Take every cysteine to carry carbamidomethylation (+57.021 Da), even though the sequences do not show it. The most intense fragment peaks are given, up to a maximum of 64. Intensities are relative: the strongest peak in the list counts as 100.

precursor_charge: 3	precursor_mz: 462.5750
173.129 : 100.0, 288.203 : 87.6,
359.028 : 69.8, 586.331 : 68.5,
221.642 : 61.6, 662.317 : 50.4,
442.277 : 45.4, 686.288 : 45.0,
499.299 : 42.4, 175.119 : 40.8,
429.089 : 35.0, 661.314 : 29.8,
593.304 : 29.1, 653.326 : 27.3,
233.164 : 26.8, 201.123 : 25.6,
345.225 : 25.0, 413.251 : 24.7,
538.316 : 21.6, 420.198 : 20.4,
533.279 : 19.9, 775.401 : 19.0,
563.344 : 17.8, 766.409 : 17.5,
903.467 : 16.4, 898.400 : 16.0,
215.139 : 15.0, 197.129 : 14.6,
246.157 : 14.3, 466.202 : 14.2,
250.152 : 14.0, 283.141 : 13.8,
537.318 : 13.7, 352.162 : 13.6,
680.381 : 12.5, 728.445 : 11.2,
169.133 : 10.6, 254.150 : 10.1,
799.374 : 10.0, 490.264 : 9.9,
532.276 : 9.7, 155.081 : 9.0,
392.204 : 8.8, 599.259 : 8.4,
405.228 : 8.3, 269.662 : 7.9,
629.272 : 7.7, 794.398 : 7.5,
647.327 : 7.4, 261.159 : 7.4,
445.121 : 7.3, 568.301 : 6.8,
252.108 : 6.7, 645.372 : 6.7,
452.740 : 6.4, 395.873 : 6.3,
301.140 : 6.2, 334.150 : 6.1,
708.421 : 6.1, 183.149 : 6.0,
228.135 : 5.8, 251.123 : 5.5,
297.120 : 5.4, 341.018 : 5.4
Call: TVPGQHIYSDIR
Estimated probability: 0.99
Modifications: none; Chemical formula: C61H96N18O19; Theoretical neutral mass: 1384.7099 Da; Error: -4.9 ppm; Matched intensity: 32%; Source protein: Gliding motility protein (mglA1, O67509); Residues: 72-83; Observed mass: 1384.703 Da; Termini: one end was not made by the enzyme
Annotated peaks: 173.129 a2, 175.119 y1, 201.123 b2, 254.150 int. VPG, 283.141 int. PGQ, 288.203 y2, 395.873 y10 3+, 420.198 int. PGQH, 490.264 y4, 533.279 int. PGQHI, 593.304 y10 2+, 653.326 y5, 766.409 y6, 903.467 y7

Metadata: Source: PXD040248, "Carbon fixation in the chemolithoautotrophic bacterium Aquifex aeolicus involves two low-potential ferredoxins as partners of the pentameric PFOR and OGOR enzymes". The sample was prepared from Aquifex aeolicus. Experimental condition: strain: VF5; material: cells; medium: SME mineral medium with thiosulfate under H2/CO2; time: late exponential phase; extract: total protein extract (5% SDS), S-Trap digestion. Proteolysis was carried out with trypsin. Which instrument and fragmentation? Q Exactive and HCD.